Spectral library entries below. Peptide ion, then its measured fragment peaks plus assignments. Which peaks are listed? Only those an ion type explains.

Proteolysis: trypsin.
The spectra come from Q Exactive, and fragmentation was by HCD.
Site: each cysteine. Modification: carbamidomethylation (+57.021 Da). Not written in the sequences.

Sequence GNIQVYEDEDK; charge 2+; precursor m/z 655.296
[101.071, 386] imm(Q)
[102.055, 273] imm(E)
[129.102, 1552] y1-H2O
[130.086, 625] y1-NH3
[136.075, 2908] imm(Y)
[144.076, 311] a2
[147.112, 1442] y1
[155.044, 2374] b2-NH3
[172.071, 10000] b2
[200.138, 1005] internal NI-CO
[217.081, 406] internal ED-CO
[228.133, 633] internal NI
[235.143, 453] internal VY-CO
[242.149, 2651] internal IQ
[244.128, 267] y2-H2O
[245.076, 815] internal ED
[257.160, 1803] a3
[262.139, 2952] y2
[263.139, 703] internal VY
[265.118, 483] internal YE-CO
[267.144, 273] b3-H2O
[268.129, 1261] b3-NH3
[285.154, 2903] b3
[293.112, 943] internal YE
[341.215, 311] internal IQV
[360.103, 432] internal DED
[373.170, 1851] y3-H2O
[391.183, 1091] y3
[396.187, 514] b4-NH3
[408.137, 834] internal YED
[413.213, 357] b4
[495.254, 562] b5-NH3
[506.207, 2471] y4
[537.183, 305] internal YEDE
[617.240, 762] y5-H2O
[635.248, 1844] y5
[780.305, 387] y6-H2O
[798.312, 5366] y6
[897.380, 3530] y7
[1007.423, 643] y8-H2O
[1008.413, 1981] y8-NH3
[1138.516, 290] y9
Certainty: secure, 99%

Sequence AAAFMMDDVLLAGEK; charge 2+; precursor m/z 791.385
[104.053, 1880] imm(M)
[115.086, 3245] a2
[120.080, 8252] imm(F)
[129.102, 1456] y1-H2O
[130.086, 1207] y1-NH3
[143.081, 9209] b2
[147.112, 2039] y1
[191.117, 4033] internal AF-CO
[213.159, 568] internal VL
[214.117, 10000] b3
[219.111, 2622] internal AF
[251.120, 2454] internal FM-CO
[258.143, 350] y2-H2O
[279.114, 987] internal FM
[290.147, 1343] internal AAF
[328.184, 657] internal DVL
[330.128, 1366] internal DDV
[350.151, 1533] internal AFM
[361.184, 1266] b4
[362.100, 1129] internal MDD
[404.211, 4683] y4
[421.190, 591] internal AAFM
[443.212, 964] internal DDVL
[461.169, 536] internal MDDV
[493.139, 587] internal MMDD
[517.295, 2812] y5
[630.377, 1733] y6
[729.447, 1305] y7
[844.477, 1569] y8
[959.495, 3391] y9
[1090.534, 4644] y10
[1221.575, 2218] y11
Certainty: secure, 99%

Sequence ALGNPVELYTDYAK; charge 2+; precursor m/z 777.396
[129.102, 750] y1-H2O
[130.085, 782] y1-NH3
[136.075, 2705] imm(Y)
[144.076, 656] internal GN-CO
[147.112, 1506] y1
[157.133, 10000] a2
[169.132, 4993] internal PV-CO
[171.112, 517] internal LG
[172.071, 1459] internal GN
[185.128, 6147] b2
[197.128, 2495] internal PV
[200.139, 407] y2-H2O
[218.150, 1130] y2
[229.119, 451] internal VE
[242.148, 2585] b3
[269.123, 428] internal GNP
[285.155, 798] internal LGN
[311.169, 2189] internal NPV
[326.169, 2612] internal PVE
[356.190, 1399] b4
[380.143, 897] internal YTD
[381.213, 1608] y3
[436.219, 1051] b5-NH3
[439.253, 887] internal PVEL
[451.178, 447] internal TDYA
[496.241, 741] y4
[590.792, 440] y10-H2O^2
[597.279, 1682] y5
[599.800, 985] y10^2
[600.298, 1221] y10^2 13C
[760.342, 2290] y6
[873.425, 1783] y7
[1002.474, 3547] y8
[1101.528, 1295] y9
[1198.597, 3140] y10
[1369.664, 483] y12
Certainty: secure, 99%

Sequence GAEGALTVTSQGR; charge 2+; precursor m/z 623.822
[101.071, 3066] a2
[102.055, 3103] imm(E)
[129.065, 4299] b2
[175.118, 2932] y1
[258.108, 1782] b3
[297.119, 1138] b4-H2O
[360.198, 1165] y3
[368.155, 1214] b5-H2O
[386.167, 1997] b5
[447.233, 1752] y4
[548.276, 5112] y5
[647.344, 5576] y6
[748.391, 10000] y7
[861.474, 5591] y8
[932.504, 1279] y9
Certainty: secure, 99%

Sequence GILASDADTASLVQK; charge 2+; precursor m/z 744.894
[101.071, 4443] imm(Q)
[129.102, 6999] y1-H2O
[130.086, 3630] y1-NH3
[143.117, 7598] a2
[147.112, 5648] y1
[171.112, 8453] b2
[254.150, 1519] internal LAS-H2O
[257.160, 1500] y2-H2O
[258.145, 4551] y2-NH3
[272.160, 1233] internal LAS
[275.171, 1658] y2
[284.196, 9391] b3
[374.240, 3438] y3
[574.354, 1640] y5
[594.303, 2312] y12-H2O^2
[594.797, 4040] y12-NH3^2
[603.311, 10000] y12^2
[645.390, 2026] y6
[861.456, 2426] y8
[932.493, 1805] y9
[1047.521, 1367] y10
[1134.548, 3033] y11
[1205.601, 1539] y12
Certainty: secure, 99%